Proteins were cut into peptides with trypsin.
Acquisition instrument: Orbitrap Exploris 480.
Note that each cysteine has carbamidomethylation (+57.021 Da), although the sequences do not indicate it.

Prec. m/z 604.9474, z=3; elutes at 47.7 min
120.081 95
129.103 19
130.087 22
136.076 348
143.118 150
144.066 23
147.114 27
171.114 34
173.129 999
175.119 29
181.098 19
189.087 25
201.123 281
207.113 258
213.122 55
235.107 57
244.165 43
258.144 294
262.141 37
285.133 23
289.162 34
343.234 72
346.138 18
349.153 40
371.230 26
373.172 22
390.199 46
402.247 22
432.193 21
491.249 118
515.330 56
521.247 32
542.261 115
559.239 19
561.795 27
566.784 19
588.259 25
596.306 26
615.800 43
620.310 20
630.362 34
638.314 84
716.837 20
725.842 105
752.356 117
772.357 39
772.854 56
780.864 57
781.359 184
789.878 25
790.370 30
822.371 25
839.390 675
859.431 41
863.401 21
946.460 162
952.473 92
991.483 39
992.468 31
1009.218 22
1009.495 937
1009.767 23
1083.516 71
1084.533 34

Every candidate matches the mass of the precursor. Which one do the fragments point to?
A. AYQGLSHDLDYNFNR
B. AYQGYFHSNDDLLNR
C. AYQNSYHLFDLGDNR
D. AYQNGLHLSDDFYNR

Candidate B: AYQGYFHSNDDLLNR. Compare the matched b and y ions: 6 for A, 13 for B, 5 for C and 5 for D.

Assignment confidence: 99%
Fragment annotation: immonium F (120.081) | immonium Y (136.076) | y1 (175.119) | a2 (207.113) | b2 (235.107) | y2 (289.162) | b3-NH3 (346.138) | internal YQG (349.153) | y3 (402.247) | y4 (515.330) | y9^2+ (542.261) | y10^2+ (615.800) | y5 (630.362) | y12-H2O^2+ (716.837) | y12^2+ (725.842) | y13-H2O^2+ (780.864) | y13-NH3^2+ (781.359) | y13^2+ (789.878) | y7 (859.431) | y8 (946.460) | y9 (1083.516)
Probably mixed in: SIGISNFTQDK, 2+, precursor 605.31. Ions: y1 (147.114) | b2 (201.123) | b3 (258.144) | y2 (262.141) | b4 (371.230) | y3 (390.199) | y4 (491.249) | y5 (638.314) | y6 (752.356) | y7 (839.390) | y8 (952.473) | y9 (1009.495)